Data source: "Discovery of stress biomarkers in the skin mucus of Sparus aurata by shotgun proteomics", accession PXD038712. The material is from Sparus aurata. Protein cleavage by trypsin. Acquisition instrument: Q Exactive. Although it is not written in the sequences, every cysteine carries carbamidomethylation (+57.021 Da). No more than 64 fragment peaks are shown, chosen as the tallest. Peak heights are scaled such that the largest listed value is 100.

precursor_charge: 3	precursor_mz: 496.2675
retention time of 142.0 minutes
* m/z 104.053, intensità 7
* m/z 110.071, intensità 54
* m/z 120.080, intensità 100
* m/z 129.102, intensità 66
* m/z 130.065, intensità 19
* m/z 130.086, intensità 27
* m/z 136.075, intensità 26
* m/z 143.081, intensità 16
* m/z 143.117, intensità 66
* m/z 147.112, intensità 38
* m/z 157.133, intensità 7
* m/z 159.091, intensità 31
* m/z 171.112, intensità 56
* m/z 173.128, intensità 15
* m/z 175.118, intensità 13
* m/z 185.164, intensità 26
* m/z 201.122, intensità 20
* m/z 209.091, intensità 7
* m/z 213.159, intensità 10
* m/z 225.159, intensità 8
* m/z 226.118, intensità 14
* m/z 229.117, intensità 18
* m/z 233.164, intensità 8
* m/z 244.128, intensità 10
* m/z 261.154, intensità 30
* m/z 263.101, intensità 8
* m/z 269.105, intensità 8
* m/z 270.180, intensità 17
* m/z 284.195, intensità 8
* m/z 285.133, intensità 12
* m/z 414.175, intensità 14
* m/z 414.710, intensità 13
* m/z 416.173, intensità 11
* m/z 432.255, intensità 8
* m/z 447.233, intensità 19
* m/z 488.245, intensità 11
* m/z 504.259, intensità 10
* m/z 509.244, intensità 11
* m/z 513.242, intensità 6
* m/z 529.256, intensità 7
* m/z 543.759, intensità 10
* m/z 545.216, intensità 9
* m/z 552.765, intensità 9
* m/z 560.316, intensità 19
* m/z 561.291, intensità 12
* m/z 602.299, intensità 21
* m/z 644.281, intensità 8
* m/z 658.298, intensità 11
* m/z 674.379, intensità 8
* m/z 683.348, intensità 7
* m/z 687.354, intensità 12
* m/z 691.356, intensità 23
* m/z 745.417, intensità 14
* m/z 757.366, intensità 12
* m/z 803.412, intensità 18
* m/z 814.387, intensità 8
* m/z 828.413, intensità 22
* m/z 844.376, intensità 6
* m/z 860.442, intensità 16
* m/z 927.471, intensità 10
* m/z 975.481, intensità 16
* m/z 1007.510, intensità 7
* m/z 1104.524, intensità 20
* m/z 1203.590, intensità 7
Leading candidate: LGLVEFHMLWNK (99%)
Calculated monoisotopic mass: 1485.7802 Da; Precursor mass error: +0.3 ppm; Matched intensity: 74%; Source protein: calpain-2 (LOC115597148, A0A671YQ70); Taxon: Sparus aurata; Measured neutral mass: 1485.781 Da; Order not fixed by the main ion series: none
Peak labels:
147.112 → y1
261.154 → y2
447.233 → y3
560.316 → y4
691.356 → y5
828.413 → y6
414.710 → y6++
975.481 → y7
488.245 → y7++
1104.524 → y8
552.765 → y8++
1203.590 → y9
602.299 → y9++
687.354 → y11++
171.112 → b2
284.195 → b3
927.471 → b8
129.102 → y1-H2O
130.086 → y1-NH3
244.128 → y2-NH3
543.759 → y8-H2O++
143.117 → a2
185.164 → internal LV-CO
201.122 → internal VE-CO
213.159 → internal LV
229.117 → internal VE
269.105 → internal HM
270.180 → internal GLV
285.133 → internal FH
414.175 → internal EFH
416.173 → internal FHM
513.242 → internal VEFH
529.256 → internal FHML
545.216 → internal EFHM
104.053 → imm. M
110.071 → imm. H
120.080 → imm. F
159.091 → imm. W